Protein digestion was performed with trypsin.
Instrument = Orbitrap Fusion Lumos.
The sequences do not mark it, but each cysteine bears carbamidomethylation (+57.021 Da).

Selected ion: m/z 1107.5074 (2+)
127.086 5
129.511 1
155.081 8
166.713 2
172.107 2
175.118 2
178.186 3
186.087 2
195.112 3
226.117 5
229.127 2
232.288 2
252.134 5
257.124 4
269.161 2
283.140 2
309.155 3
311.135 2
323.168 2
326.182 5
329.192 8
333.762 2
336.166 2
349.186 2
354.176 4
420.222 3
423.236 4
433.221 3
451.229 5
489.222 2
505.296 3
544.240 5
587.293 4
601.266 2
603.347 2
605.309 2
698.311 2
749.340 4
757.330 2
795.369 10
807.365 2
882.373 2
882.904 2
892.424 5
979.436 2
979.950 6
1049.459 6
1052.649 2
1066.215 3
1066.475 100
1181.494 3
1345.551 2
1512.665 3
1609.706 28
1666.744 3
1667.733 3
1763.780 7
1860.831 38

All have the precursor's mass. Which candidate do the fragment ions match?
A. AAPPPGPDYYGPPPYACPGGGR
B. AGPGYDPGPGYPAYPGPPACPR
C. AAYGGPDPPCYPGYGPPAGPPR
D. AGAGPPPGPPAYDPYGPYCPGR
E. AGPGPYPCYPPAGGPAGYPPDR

It's D: AGAGPPPGPPAYDPYGPYCPGR. Counting the matched b and y ions gives 1 for A, 3 for B, 1 for C, 14 for D and 3 for E.

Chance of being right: 99%
Fragment ions:
127.086	int GP-28
155.081	int GP
172.107	a3
175.118	y1
186.087	int GAG
195.112	int PP
226.117	int AGP
229.127	a4
252.134	int GPP
257.124	b4
283.140	int GAGP
323.168	int AGPP
326.182	a5
329.192	y3
336.166	b5-18
349.186	int GPPP
354.176	b5
420.222	int PGPPA
423.236	a6
433.221	b6-18
451.229	b6
489.222	y4
544.240	int PPAYD
587.293	b8-18
605.309	b8
749.340	y6
1066.475	y9
1181.494	y10
1512.665	y13
1609.706	y14
1763.780	y16
1860.831	y17